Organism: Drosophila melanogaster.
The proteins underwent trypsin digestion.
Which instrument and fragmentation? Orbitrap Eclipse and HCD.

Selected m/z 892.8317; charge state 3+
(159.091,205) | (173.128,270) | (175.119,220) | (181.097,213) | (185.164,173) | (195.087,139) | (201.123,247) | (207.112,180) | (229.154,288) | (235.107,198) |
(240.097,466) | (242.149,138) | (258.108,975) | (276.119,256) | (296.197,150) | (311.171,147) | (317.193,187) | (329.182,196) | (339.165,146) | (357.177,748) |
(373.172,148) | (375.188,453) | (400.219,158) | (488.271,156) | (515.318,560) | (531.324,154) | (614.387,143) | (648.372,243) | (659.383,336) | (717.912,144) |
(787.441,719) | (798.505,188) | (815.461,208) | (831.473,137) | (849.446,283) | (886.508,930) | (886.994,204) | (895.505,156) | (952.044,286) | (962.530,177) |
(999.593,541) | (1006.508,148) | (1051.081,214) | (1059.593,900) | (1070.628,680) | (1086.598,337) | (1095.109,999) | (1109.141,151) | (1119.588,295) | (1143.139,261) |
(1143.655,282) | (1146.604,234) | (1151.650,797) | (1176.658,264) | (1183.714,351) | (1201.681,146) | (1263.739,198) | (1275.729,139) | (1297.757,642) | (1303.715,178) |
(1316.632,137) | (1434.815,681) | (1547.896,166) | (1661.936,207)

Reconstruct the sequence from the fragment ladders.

The precursor ion at m/z 892.8317 carries charge 3+, so its neutral mass is 2675.473 Da.

y ladder, read from the C-terminal end, beginning with water plus a proton (19.018):
y1 175.119: +156.101 = R
y3 317.193: +142.074 = perhaps A + A
y5 531.324: +214.131 = a gap, perhaps L/I + T
y6 659.383: +128.059 = Q
y7 787.441: +128.058 = Q
y8 886.508: +99.067 = V
y9 999.593: +113.085 = L/I
y10 1070.628: +71.035 = A
y11 1183.714: +113.086 = L/I
y12 1297.757: +114.043 = N
y13 1434.815: +137.058 = H
y14 1547.896: +113.081 = L/I
y15 1661.936: +114.040 = N
From the last y ion up to MH+: 1014.54 = a stretch of undetermined residues

The b ladder begins at 1.007 (a proton) and is read from the N-terminus:
b? 276.119: +275.112 = a gap, perhaps F + Q, or K + M(+15.99), or M(+15.99) + Q
b? 375.188: +99.069 = V
b? 488.271: +113.083 = L/I

Between the cleavages of b 488.271 and y 1661.936, by the precursor mass: 527.28 = a stretch of undetermined residues

From these steps alone: <275.112>VL<527.28>NLHNLALVQQ<214.131><142.074>R. Each L may be isoleucine.

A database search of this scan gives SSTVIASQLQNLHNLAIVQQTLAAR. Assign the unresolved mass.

Gap 275.112 -> SST (275.112)
Gap 527.28 -> ASQLQ (527.270)
Gap 214.131 -> TL (214.132)
Gap 142.074 -> AA (142.074)
Peptide mass: 2675.472 Da (calculated).

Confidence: 0.99
Peak annotations: 173.128 internal-TV-CO; 175.119 y(1); 201.123 internal-TV; 242.149 internal-QL; 258.108 b(3)-H2O; 276.119 b(3); 311.171 internal-SQL-H2O; 317.193 y(3); 329.182 internal-SQL; 357.177 b(4)-H2O; 375.188 b(4); 400.219 internal-IASQ; 488.271 b(5); 531.324 y(5); 659.383 y(6); 717.912 y(13)²⁺; 787.441 y(7); 831.473 y(15)²⁺; 886.508 y(8); 895.505 y(16)²⁺; 952.044 y(17)²⁺; 999.593 y(9); 1051.081 y(19)-NH3²⁺; 1059.593 y(19)²⁺; 1070.628 y(10); 1086.598 y(20)-NH3²⁺; 1095.109 y(20)²⁺; 1143.139 y(21)-NH3²⁺; 1151.650 y(21)²⁺; 1183.714 y(11); 1297.757 y(12); 1434.815 y(13); 1547.896 y(14); 1661.936 y(15)